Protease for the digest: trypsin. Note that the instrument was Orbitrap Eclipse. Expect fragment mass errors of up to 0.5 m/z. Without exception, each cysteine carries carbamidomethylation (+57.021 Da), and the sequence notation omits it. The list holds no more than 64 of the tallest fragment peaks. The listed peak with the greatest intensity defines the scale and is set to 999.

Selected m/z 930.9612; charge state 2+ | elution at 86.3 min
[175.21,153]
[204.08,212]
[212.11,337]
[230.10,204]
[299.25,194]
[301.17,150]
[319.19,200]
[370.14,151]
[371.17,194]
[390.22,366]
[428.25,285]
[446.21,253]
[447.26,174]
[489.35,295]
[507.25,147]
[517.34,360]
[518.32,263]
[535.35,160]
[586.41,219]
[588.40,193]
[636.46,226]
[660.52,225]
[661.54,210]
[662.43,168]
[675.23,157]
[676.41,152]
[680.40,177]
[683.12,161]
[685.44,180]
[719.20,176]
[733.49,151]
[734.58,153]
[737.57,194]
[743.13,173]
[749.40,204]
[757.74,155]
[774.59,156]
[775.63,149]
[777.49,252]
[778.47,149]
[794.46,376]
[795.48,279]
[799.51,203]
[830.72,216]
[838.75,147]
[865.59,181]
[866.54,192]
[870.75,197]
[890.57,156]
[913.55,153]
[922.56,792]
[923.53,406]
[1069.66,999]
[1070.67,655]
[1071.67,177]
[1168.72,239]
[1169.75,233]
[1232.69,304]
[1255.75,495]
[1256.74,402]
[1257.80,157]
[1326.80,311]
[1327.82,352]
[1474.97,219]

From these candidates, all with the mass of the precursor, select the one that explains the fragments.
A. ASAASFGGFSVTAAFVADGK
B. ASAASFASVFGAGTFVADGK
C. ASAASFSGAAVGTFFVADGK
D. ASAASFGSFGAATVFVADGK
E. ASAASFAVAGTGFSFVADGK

Candidate B.

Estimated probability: 0.99
Ion assignments:
319.19 → y3
390.22 → y4
489.35 → y5
636.46 → y6
737.57 → y7
794.46 → y8
865.59 → y9
922.56 → y10
1069.66 → y11
1168.72 → y12
1255.75 → y13
1326.80 → y14
230.10 → b3
301.17 → b4
535.35 → b6
777.49 → y8-NH3
212.11 → b3-H2O
517.34 → b6-H2O
588.40 → b7-H2O
778.47 → y8-NH3 isotope
923.53 → y10 isotope
1070.67 → y11 isotope
1256.74 → y13 isotope